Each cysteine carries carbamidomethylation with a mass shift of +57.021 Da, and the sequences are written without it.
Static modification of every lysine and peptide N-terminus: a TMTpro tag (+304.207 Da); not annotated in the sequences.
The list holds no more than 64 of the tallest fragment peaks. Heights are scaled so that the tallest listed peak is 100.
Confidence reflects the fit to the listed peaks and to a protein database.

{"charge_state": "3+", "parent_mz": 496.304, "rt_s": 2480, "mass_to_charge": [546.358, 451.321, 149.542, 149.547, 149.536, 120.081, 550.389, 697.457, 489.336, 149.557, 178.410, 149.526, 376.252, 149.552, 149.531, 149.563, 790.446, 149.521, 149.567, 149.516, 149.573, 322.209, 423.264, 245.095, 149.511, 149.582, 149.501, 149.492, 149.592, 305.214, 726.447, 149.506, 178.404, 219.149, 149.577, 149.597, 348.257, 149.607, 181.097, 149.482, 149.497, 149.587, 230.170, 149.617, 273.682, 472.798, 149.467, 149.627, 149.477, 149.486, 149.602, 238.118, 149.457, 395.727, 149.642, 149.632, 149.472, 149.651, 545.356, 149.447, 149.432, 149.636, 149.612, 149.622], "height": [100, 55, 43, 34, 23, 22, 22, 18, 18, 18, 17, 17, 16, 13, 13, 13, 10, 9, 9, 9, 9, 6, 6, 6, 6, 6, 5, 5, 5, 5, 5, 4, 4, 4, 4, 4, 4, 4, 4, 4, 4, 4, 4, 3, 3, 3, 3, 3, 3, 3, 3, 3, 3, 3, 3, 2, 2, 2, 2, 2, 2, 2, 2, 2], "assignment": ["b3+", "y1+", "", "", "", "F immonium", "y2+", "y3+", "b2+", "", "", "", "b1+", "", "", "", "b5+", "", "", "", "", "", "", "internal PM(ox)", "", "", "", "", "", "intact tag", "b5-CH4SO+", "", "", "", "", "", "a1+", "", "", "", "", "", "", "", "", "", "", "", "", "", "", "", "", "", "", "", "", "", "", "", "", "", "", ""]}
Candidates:
1. ALGPM(ox)FVK (0.99)
Calculated mass: 1485.8875 Da; Backbone bonds with an ion: 6 of 7; Taxon: Homo sapiens; Peptide ends: one end was not made by the enzyme

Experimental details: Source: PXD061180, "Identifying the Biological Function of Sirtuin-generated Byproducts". The sample under study is from Homo sapiens. Conditions of this sample: strain: HCT116; material: cell lysate; extract: soluble fraction after 48-58 °C heat gradient; multiplexed treatments: water control, O-acetyl-ADP-ribose, ADP-ribose, nicotinamide, NAD, AMP (1 mM each). Protein digestion was performed with trypsin. Tandem mass spectra were obtained on Orbitrap Fusion Lumos by means of HCD fragmentation.